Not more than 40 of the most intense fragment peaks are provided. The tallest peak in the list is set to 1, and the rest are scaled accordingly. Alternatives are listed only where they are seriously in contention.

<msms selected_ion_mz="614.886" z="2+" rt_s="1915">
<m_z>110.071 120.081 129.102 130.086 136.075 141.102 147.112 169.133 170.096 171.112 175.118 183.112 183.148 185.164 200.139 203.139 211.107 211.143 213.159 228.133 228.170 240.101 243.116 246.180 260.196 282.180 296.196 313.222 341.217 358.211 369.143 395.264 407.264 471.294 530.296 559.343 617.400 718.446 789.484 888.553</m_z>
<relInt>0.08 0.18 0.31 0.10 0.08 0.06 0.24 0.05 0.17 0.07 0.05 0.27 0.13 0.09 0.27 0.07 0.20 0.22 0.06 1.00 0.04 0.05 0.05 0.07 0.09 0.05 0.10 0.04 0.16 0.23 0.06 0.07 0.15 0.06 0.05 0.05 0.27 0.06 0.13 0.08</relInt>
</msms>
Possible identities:
* LNLVATPLFLK (near certain)
Modifications: none
Chemical formula: C60H101N13O14
Theoretical neutral mass: 1227.7591 Da
Backbone bonds with an ion: 8 of 10
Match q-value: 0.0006
Fragment matches:
120.081	Imm-F
129.102	y1-H2O
130.086	y1-NH3
147.112	y1
171.112	int VA
183.148	int PL-CO
185.164	int LV-CO
200.139	a2
211.107	b2-NH3
211.143	int PL
213.159	int LV
228.133	b2
260.196	y2
313.222	a3
341.217	b3
358.211	int PLF
407.264	y3
471.294	int PLFL
617.400	y5
718.446	y6
789.484	y7
888.553	y8

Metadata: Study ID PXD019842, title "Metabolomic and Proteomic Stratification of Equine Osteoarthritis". Taxonomy: Equus caballus. The sample: material: synovial fluid; extract: ProteoMiner depleted. The proteins were cleaved with trypsin. Acquisition was done on Q Exactive.